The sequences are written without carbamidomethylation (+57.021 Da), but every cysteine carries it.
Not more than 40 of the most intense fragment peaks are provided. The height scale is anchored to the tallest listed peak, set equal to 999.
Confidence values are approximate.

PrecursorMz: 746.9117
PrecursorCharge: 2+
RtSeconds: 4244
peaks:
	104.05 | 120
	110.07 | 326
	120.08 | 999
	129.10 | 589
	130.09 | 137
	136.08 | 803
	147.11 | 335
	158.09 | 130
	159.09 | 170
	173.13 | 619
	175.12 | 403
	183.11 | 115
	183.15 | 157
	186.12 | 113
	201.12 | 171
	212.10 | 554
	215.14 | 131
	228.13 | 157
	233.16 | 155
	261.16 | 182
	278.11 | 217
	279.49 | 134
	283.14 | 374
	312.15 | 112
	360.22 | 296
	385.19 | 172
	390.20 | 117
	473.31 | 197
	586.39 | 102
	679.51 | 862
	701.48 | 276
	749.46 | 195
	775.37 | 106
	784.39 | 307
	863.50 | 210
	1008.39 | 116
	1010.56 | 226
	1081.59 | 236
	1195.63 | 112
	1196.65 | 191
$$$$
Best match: SLPNAFNYLINVK (secure)
PTMs: none; Elemental formula: C70H109N17O19; Precursor error: +0.2 ppm; Explained intensity: 61%; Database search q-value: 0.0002; Protein: KY-like immunoglobulin-like domain-containing protein (RRG08_006042, A0AAE0Z5I1); Species: Elysia crispata; Neutral mass: 1491.809 Da; Order not fixed by the main ion series: S1-L2, N11-V12
Ion assignments:
ion	m/z
y1	147.11
y3	360.22
y4	473.31
y5	586.39
y6	749.46
y7	863.50
y8	1010.56
y9	1081.59
y10	1195.63
b2	201.12
y1-H2O	129.10
y1-NH3	130.09
b2-H2O	183.11
a2	173.13
int(PN)	212.10
int(IN)	228.13
int(NY)	278.11
int(PNA)	283.14
imm(F)	120.08
imm(Y)	136.08

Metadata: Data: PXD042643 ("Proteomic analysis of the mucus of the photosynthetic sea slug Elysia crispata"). Organism of origin: Elysia crispata. Sample conditions: material: mucus; time: adult. Proteins were digested with trypsin. Instrument = Q Exactive; fragmentation = HCD.